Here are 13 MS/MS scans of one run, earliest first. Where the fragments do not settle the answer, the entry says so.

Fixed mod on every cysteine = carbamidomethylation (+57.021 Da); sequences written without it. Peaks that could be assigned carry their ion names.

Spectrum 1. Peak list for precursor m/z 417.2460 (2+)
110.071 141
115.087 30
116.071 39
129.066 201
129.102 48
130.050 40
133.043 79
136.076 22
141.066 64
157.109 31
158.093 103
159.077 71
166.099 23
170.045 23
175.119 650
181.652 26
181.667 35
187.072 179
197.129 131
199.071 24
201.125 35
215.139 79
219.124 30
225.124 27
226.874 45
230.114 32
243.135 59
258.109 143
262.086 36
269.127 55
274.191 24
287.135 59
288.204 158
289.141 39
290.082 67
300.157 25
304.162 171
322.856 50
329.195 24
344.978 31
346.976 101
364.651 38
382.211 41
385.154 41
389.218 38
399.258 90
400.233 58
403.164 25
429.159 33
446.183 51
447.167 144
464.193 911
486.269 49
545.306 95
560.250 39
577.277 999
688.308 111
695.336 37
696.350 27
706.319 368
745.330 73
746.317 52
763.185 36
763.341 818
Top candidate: not identified
Part of the spectrum fits: AGELCER/2 at m/z 417.69, with b2+ 129.066, y1+ 175.119, b3+ 258.109, y2+ 304.162, y3+ 464.193, y4+ 577.277, y5+ 706.319, y6+ 763.341

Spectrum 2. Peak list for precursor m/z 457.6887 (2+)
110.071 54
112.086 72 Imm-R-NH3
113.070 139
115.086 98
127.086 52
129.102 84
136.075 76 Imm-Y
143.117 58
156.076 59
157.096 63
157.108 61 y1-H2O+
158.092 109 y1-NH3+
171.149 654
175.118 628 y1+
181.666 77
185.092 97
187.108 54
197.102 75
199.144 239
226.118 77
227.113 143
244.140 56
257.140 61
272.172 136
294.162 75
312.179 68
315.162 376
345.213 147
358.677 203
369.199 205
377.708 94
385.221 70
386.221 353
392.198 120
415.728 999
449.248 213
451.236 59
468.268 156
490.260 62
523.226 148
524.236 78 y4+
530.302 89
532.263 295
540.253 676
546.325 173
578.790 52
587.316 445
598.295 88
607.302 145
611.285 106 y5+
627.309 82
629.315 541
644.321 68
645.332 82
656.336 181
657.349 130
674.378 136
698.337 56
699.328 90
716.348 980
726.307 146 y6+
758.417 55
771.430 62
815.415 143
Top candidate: GMDSGEYR (medium)
Probable second peptide in the scan: VVSPYGHR/2 at m/z 457.75, with b2+ 199.144, y2+ 312.179, y3+ 369.199, y4+ 532.263, y5+ 629.315, y6+ 716.348, y7+ 815.415

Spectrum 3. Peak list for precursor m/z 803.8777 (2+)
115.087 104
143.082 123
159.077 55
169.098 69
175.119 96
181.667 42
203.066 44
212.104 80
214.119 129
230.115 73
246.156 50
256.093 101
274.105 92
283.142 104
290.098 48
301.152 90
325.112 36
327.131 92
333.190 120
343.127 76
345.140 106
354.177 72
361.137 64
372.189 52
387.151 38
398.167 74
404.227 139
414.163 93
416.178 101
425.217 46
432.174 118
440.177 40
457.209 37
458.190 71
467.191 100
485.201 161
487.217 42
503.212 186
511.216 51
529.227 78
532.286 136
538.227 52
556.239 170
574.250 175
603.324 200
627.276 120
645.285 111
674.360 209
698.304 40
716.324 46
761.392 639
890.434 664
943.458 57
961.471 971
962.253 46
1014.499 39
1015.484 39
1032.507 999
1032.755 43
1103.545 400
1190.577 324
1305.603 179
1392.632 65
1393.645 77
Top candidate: not identified
Part of the spectrum fits: AAASDSAAAESAAQASAR/2 at m/z 803.38, with b2+ 143.082, y1+ 175.119, b3+ 214.119, y2+ 246.156, b4+ 301.152, y3+ 333.190, y4+ 404.227, b5+ 416.178, b6+ 503.212, y5+ 532.286, b7+ 574.250, y6+ 603.324, b8+ 645.285, y7+ 674.360, b9+ 716.324, y8+ 761.392, y9+ 890.434, y10+ 961.471, y11+ 1032.507, y12+ 1103.545, y13+ 1190.577, y14+ 1305.603, y15+ 1392.632

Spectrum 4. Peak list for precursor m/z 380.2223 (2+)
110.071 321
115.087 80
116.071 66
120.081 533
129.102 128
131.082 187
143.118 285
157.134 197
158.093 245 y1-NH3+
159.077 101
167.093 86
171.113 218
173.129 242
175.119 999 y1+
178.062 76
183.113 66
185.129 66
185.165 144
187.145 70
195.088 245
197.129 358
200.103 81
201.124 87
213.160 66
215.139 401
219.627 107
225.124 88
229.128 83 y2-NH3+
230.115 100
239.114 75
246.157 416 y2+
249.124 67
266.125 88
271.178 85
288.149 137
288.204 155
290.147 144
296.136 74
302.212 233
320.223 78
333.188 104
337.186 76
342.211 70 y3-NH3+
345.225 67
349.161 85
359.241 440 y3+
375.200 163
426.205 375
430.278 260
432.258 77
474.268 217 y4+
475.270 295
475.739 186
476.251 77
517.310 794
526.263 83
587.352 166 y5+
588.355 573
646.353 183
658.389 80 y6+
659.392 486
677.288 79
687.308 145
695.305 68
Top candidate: TALDLAR (medium); else LTADIAR (very low); else ELSAAIR (very low)
The fragments do not clearly separate these candidates.

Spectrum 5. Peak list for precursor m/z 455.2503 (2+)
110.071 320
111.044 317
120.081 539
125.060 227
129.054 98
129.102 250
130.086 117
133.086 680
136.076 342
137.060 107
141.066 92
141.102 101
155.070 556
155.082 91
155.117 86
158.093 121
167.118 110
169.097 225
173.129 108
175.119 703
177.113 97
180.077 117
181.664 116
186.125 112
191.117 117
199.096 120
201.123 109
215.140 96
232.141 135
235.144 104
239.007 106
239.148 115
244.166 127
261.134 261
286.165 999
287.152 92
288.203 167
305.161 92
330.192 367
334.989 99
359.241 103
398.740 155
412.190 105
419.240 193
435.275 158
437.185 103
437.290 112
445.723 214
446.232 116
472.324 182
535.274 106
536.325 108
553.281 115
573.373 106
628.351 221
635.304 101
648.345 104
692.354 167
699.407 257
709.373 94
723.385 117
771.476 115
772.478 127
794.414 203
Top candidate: none found

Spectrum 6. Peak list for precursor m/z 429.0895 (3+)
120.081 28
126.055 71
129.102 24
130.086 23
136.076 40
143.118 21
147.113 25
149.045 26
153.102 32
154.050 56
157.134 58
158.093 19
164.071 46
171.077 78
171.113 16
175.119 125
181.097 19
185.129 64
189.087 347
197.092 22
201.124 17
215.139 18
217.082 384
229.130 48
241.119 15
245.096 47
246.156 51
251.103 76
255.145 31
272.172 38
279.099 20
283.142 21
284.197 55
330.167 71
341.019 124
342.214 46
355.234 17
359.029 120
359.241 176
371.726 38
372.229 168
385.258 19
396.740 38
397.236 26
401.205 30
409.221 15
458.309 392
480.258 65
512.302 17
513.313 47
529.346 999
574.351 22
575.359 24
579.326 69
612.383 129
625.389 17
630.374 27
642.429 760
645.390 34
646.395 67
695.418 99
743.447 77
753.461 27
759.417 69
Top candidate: unidentified
Part of the spectrum fits: SEIAVIAR/2 at m/z 429.76, with y1+ 175.119, b2+ 217.082, y2+ 246.156, b3+ 330.167, y3+ 359.241, b4+ 401.205, y4+ 458.309, y5+ 529.346, y6+ 642.429

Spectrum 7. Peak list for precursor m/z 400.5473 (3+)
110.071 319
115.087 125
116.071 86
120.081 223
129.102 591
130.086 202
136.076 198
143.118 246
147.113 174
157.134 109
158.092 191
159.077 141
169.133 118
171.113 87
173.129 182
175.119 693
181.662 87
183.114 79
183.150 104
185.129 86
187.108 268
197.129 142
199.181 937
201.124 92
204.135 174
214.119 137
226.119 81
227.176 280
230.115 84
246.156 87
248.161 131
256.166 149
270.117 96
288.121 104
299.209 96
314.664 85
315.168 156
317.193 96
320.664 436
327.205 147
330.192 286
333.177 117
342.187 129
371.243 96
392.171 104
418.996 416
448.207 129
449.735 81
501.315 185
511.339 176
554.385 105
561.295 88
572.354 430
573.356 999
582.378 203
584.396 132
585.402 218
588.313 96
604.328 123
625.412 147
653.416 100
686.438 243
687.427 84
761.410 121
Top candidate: unidentified

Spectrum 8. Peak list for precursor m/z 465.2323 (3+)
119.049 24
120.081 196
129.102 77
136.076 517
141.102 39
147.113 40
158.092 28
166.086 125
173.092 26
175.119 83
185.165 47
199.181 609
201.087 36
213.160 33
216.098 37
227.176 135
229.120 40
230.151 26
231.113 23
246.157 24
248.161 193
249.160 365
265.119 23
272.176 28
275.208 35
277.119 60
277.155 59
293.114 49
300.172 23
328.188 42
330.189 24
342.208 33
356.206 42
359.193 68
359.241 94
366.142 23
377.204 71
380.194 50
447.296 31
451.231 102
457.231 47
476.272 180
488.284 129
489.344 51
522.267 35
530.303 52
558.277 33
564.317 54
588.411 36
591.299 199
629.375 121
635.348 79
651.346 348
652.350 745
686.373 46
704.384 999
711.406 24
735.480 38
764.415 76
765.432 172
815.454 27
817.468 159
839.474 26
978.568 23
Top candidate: no confident match
Part of the spectrum fits: LILDVETK/2 at m/z 465.78, with y1+ 147.113, b2+ 227.176, y2+ 248.161, y3+ 377.204, y4+ 476.272, y5+ 591.299, y6+ 704.384, y7+ 817.468

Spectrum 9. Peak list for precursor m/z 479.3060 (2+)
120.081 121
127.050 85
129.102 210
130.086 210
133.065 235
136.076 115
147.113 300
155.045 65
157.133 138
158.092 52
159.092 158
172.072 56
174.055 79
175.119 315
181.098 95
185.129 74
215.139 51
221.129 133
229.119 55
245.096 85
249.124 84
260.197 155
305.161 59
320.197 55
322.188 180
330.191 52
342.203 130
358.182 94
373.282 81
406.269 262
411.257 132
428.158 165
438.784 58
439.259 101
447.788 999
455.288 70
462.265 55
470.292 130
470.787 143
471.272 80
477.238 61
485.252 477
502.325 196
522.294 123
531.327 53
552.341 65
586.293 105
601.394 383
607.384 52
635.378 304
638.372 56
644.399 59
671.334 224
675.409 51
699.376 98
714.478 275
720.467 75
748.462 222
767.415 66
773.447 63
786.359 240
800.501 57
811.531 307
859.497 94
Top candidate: not identified
Part of the spectrum fits: M(+15.99)PLVEIIK/2 at m/z 479.79, with y1+ 147.113, b2+ 245.096, y2+ 260.197, b3+ 358.182, y3+ 373.282, y4+ 502.325, b5+ 586.293, y5+ 601.394, b6+ 699.376, y6+ 714.478, y7+ 811.531

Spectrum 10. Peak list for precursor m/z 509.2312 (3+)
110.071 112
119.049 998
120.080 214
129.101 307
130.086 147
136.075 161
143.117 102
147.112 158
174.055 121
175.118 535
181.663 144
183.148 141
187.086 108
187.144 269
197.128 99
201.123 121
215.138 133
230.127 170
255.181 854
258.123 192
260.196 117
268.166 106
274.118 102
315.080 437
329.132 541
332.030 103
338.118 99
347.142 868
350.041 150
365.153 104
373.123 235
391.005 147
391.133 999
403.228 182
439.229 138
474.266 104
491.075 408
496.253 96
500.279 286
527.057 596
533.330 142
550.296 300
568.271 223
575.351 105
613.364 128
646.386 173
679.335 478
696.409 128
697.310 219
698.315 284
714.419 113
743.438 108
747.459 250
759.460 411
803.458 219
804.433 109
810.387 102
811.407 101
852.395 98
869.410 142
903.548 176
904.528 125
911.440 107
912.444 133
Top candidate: no reliable match

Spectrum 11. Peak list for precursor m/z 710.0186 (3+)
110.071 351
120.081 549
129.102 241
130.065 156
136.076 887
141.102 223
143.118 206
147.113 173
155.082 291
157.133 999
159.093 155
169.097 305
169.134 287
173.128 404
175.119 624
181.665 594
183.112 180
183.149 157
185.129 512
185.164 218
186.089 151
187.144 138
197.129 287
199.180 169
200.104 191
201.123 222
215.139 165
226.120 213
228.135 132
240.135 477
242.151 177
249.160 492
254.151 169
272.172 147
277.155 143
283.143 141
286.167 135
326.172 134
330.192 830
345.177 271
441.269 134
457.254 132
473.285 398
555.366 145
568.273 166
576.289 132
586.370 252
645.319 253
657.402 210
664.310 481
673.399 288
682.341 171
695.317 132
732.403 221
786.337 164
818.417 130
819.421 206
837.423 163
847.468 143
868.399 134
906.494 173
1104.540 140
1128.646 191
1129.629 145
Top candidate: none found

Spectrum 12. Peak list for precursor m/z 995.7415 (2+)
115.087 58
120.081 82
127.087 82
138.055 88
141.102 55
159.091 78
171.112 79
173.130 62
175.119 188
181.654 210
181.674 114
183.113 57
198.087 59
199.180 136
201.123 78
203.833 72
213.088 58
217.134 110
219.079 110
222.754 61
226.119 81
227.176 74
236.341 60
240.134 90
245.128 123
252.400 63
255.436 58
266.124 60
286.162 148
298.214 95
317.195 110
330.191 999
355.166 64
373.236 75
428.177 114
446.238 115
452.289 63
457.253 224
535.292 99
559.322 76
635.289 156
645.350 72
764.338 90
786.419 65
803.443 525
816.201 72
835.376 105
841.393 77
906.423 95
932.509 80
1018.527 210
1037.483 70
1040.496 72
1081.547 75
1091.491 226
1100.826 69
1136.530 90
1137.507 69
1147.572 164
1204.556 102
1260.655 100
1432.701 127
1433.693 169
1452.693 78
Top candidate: unidentified
Part of the spectrum fits: ILAM(+15.99)AQPDADGNRPDVVITEIGGTVGDIESQPFLEAAR/4 at m/z 996.25, with y1+ 175.119, b2+ 227.176, b3+ 298.214, y3+ 317.195, y4+ 446.238, y5+ 559.322, y7+ 803.443, y9+ 1018.527, y10+ 1147.572, y11+ 1260.655, y13+ 1432.701

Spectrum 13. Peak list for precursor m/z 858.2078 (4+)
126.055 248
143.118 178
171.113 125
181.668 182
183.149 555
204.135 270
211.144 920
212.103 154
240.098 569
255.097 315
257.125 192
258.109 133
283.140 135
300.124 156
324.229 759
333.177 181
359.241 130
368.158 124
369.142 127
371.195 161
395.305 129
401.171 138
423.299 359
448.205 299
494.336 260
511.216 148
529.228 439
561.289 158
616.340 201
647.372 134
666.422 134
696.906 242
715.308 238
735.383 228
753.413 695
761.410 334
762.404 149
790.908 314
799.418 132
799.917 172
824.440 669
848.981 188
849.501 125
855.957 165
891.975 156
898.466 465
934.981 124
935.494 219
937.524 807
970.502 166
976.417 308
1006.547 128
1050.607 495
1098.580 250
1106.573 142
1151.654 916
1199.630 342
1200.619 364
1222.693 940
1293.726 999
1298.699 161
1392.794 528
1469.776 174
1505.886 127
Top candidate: not identified

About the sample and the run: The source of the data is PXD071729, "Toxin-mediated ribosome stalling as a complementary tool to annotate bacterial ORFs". This one is from Mycobacterium tuberculosis H37Rv. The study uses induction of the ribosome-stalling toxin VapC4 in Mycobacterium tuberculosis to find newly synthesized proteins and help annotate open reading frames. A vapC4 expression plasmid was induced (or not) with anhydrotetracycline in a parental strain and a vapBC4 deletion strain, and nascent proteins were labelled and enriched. The proteins underwent trypsin digestion. Acquired on Orbitrap Eclipse.